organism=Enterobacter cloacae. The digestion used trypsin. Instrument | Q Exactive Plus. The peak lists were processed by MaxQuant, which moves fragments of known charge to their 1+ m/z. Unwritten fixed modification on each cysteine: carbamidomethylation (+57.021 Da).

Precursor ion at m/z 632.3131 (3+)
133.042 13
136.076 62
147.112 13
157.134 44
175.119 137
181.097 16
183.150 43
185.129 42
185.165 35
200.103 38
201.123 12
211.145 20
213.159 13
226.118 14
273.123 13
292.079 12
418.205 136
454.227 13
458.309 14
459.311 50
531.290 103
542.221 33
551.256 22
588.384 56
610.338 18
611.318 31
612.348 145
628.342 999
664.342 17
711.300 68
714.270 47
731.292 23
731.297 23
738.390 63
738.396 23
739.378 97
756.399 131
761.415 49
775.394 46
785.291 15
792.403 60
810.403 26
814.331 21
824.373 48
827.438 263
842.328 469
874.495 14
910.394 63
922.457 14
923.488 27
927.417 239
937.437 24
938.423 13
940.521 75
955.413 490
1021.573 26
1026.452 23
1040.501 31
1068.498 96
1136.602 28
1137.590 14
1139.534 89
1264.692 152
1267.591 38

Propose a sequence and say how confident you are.
MCIHGDQILAQPLGADR (0.99)

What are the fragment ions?
y1 (175.119) | y3^2 (181.097) | y4 (418.205) | y5 (531.290) | y6 (628.342) | y7 (756.399) | y8 (827.438) | y9 (940.521) | b2 (292.079) | b4 (542.221) | b6 (714.270) | b7 (842.328) | b8 (955.413) | b9 (1068.498) | b10 (1139.534) | b11 (1267.591) | y2-17 (273.123) | y6-17 (611.318) | y7-18 (738.390) | y8-17 (810.403) | y9-17 (923.488) | a7 (814.331) | a8 (927.417) | a9 (1040.501) | LA-28 internal (157.134) | PL-28 internal (183.150) | LA internal (185.129) | AQ internal (200.103) | PL internal (211.145) | QP internal (226.118) | PLGAD internal (454.227) | imm C(cam) (133.042)

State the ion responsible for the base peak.
m/z 628.342 = y6; the last 6 residues (PLGADR), charge 1+.